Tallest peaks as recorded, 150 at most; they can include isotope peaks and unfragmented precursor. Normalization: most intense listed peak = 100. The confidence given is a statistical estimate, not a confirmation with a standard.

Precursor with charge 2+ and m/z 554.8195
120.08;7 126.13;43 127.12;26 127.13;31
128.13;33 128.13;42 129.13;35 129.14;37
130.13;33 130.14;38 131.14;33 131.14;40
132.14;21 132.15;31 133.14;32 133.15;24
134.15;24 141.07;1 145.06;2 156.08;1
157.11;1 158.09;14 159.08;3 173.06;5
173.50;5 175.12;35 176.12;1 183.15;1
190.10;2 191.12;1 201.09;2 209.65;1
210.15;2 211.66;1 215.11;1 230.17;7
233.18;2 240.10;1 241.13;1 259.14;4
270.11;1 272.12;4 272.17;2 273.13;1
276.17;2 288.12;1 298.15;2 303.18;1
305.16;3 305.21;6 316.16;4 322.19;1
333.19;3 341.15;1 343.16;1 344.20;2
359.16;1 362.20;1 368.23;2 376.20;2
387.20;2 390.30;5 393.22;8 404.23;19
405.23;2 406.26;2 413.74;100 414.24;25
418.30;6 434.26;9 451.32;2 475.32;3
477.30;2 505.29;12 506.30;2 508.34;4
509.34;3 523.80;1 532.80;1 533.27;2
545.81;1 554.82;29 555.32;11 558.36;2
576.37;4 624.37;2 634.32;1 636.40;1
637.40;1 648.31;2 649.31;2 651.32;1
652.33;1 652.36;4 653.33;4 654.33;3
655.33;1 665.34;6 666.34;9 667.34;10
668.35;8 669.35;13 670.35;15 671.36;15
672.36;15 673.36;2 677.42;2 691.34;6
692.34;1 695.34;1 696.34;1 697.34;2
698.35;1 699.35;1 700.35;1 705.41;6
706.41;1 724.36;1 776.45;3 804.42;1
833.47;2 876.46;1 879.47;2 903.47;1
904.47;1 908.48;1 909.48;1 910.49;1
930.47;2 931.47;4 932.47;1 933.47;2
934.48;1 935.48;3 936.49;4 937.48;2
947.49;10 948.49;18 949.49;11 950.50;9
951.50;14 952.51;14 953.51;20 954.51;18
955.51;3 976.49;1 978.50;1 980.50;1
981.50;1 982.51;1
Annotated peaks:
tag reporter: 126.13
tag reporter: 127.12
tag reporter: 127.13
tag reporter: 128.13
tag reporter: 128.13
tag reporter: 129.13
tag reporter: 129.14
tag reporter: 130.13
tag reporter: 130.14
tag reporter: 131.14
tag reporter: 131.14
tag reporter: 132.14
tag reporter: 132.15
tag reporter: 133.14
tag reporter: 133.15
tag reporter: 134.15
y1-H2O: 157.11
y1-NH3: 158.09
y1: 175.12
y1 iso1: 176.12
y2-NH3: 259.14
int(GTE-H2O): 270.11
y2: 276.17
int(GTE): 288.12
intact tag: 305.21
y3-NH3: 316.16
y3: 333.19
int(GTEA): 359.16
y4-NH3: 387.20
a1: 390.30
y4: 404.23
y4 iso1: 405.23
b1: 418.30
b2: 475.32
y5: 533.27
precursor-H2O^2+: 545.81
precursor^2+: 554.82
precursor^2+ iso1: 555.32
b3-H2O: 558.36
b3: 576.37
y6: 634.32
a4: 677.42
y7: 691.34
y7 iso1: 692.34
b4: 705.41
b4 iso1: 706.41
b5: 776.45
b6: 833.47
Suggested sequence: (+304.21)-IGTEAGTR
Est. probability: 99%
Chemical formula: C40[13C]7H82N12[15N]2O16; Precursor mass error: +3.2 ppm; Explained intensity: 57%; Backbone bonds with an ion: 7 of 7; Order not fixed by the main ion series: none

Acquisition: Organism(s): Rattus norvegicus. Sample details: material: whole brain. Proteolysis was carried out with trypsin. The fragmentation method was HCD, and the measurements were made on Orbitrap Fusion.